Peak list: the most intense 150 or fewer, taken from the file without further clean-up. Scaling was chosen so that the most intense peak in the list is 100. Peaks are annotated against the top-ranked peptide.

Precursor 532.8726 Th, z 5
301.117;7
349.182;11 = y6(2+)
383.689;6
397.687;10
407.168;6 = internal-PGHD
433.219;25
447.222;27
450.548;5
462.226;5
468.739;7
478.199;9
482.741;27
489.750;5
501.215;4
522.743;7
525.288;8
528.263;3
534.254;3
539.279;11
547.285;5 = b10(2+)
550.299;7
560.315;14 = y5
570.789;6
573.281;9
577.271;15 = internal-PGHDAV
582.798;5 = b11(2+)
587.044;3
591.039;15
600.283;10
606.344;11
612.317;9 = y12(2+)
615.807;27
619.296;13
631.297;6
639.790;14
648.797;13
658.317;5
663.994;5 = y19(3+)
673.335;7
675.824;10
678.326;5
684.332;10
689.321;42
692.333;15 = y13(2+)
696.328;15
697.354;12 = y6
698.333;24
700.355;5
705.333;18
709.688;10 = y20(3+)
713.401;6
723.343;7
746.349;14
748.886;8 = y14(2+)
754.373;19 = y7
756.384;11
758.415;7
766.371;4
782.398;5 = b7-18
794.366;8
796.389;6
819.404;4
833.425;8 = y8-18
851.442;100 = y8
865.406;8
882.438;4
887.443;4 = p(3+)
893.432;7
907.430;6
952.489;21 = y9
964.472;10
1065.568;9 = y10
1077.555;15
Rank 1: SLVAYHEVGHAIC(+57.02)GTLTPGHDAVQK
Match confidence: secure
Calculated monoisotopic mass: 2659.3177 Da
Mass error: +3.4 ppm
Intensity explained: 33%
Cleavages seen: 12 of 24
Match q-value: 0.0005
Neutral mass: 2659.327 Da
Residues whose order the peaks leave open: S1-Y5, E7-H10, G14-T15, D21-K25

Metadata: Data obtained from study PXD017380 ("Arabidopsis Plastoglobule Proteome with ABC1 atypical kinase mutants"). The material is from Arabidopsis thaliana. Experimental condition: strain: Col-0; time: 2.5 weeks growth; medium: soil, 16 hour photoperiod. Digestion protease: trypsin. Data acquired on Q Exactive.